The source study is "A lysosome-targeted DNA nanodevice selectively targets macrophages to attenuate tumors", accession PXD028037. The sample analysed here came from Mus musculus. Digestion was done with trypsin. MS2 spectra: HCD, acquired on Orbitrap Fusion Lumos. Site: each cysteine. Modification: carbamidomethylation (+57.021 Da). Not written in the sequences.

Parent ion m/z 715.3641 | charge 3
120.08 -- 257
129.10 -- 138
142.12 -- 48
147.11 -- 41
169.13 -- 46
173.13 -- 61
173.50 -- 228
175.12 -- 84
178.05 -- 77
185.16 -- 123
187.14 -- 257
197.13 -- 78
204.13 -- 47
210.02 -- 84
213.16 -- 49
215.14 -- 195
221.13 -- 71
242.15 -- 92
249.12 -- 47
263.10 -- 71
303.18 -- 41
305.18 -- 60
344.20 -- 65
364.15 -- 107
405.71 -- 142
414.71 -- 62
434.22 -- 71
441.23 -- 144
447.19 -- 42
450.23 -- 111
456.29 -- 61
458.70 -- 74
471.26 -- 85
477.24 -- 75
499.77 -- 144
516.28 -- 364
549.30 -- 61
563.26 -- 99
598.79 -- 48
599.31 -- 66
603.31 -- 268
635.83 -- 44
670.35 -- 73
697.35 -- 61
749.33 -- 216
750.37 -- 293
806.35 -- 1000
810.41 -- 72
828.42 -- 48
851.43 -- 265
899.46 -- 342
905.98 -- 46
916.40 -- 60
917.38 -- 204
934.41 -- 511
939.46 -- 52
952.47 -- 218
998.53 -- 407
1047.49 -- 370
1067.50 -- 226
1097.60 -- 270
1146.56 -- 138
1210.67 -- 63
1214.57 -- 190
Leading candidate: KN(deam)GAVQAASAVVLQGGEEMQR, probability 0.95
Chemical formula: C88H150N28O32S
Precursor error: +0.6 ppm
Explained intensity: 55%
Bonds covered: 14 of 20
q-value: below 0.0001
Organism: Mus musculus
Observed mass: 2143.070 Da
Residues the ladder does not order: K1-V5, A8-S9, G16-E17
Ion assignments:
mz,ion
175.12,y1
185.16,int(VL-CO)
213.16,int(VL)
242.15,int(LQ)
303.18,y2
405.71,b9-H2O 2+
414.71,b9 2+
434.22,y3
441.23,b10-H2O 2+
450.23,b10 2+
458.70,y8-H2O 2+
471.26,b5
499.77,b11 2+
549.30,b12 2+
563.26,y4
599.31,b6
670.35,b7
749.33,y6
806.35,y7
810.41,b9-H2O
828.42,b9
899.46,b10
916.40,y8-H2O
917.38,y8-NH3
934.41,y8
998.53,b11
1047.49,y9
1097.60,b12
1146.56,y10
1210.67,b13